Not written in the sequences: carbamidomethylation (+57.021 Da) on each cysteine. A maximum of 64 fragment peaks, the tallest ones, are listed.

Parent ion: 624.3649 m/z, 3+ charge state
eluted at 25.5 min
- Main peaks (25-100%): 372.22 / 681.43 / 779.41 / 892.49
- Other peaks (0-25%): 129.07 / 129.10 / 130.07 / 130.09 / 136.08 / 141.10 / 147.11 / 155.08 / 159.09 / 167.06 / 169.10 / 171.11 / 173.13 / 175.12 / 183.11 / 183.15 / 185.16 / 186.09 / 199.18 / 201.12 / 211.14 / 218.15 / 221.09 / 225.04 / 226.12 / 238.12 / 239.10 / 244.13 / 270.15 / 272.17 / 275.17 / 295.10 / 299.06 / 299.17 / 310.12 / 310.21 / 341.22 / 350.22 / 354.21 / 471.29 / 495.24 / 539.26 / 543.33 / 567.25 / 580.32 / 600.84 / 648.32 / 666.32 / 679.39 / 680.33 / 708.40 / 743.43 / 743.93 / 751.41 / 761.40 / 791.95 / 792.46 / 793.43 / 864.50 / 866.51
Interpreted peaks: 147.11 (y1 +K), 218.15 (y2 +A), 275.17 (y3 +G), 372.22 (y4 +P), 471.29 (y5 +V), 681.43 (y7 +PL), 341.22 (y7^2), 866.51 (y9 +GQ), 350.22 (b3 +LVH), 666.32 (b7), 779.41 (b8 +L), 892.49 (b9 +L), 129.10 (y1-18), 130.09 (y1-17), 201.12 (y2-17), 354.21 (y4-18), 792.46 (y8-17), 648.32 (b7-18), 761.40 (b8-18), 185.16 (a2), 751.41 (a8), 864.50 (a9), 129.07 (int GA), 155.08 (int PG), 171.11 (int GL), 183.15 (int PL-28), 186.09 (int GQ), 211.14 (int PL), 226.12 (int QP), 299.17 (int IGQ), 310.12 (int HGD), 310.21 (int PLV)
Proposed peptide: LVHGDSGLLIGQPLVPGAK, near certain
Calculated mass: 1870.0676 Da | Error: +2.8 ppm | Backbone bonds with an ion: 11 of 18 | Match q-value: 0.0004 | Protein: Large ribosomal subunit protein bL21 (rplU, A0A0K2G982) | Protein positions: 40-58 | Neutral mass: 1870.073 Da | Order not fixed by the main ion series: L1-H3, G4-G7, G11-Q12, P13-L14

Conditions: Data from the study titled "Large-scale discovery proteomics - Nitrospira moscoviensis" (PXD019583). The sample is from Nitrospira moscoviensis. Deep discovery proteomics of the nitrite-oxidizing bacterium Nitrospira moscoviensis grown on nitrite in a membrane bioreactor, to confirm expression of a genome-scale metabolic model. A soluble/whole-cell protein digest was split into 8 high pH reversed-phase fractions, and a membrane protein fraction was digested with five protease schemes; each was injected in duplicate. Digestion: trypsin. Acquisition was done on Q Exactive.